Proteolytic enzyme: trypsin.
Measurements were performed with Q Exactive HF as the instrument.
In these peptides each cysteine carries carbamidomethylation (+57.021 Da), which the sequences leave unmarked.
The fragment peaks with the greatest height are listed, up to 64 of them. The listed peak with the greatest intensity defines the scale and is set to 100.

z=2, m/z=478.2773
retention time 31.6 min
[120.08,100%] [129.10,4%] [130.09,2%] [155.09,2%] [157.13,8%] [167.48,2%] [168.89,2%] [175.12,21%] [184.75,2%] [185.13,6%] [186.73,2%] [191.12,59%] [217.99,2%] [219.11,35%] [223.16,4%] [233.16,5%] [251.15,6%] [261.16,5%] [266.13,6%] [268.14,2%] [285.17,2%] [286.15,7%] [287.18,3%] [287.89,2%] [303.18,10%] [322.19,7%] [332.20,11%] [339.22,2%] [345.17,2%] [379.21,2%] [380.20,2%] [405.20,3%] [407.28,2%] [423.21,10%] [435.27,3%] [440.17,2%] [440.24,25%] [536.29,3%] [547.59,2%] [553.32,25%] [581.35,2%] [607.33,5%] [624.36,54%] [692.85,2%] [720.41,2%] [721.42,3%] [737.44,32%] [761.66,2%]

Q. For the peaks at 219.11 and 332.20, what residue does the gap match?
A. It works out to 113.09, which fits leucine or isoleucine (L/I) (residue mass 113.08).

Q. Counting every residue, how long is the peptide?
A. Residues: 8.

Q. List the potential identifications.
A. AFLALHQR
Confidence: 0.99

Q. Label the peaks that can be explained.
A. 120.08 is imm(F), 191.12 is a2, 624.36 is y5, 219.11 is b2, 737.44 is y6, 440.24 is y3, 553.32 is y4, 175.12 is y1, 332.20 is b3, 303.18 is y2, 423.21 is y3-NH3, 157.13 is int. LA-CO, 322.19 is int. ALH, 286.15 is y2-NH3, 266.13 is int. HQ, 185.13 is int. LA, 251.15 is int. LH, 233.16 is int. FL-CO, 261.16 is int. FL, 607.33 is y5-NH3, 223.16 is int. LH-CO, 435.27 is int. LALH, 536.29 is y4-NH3, 720.41 is y6-NH3, 285.17 is y2-H2O

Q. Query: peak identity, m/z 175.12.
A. Assignment for m/z 175.12: y1, i.e. the last residue (R), charge 1+.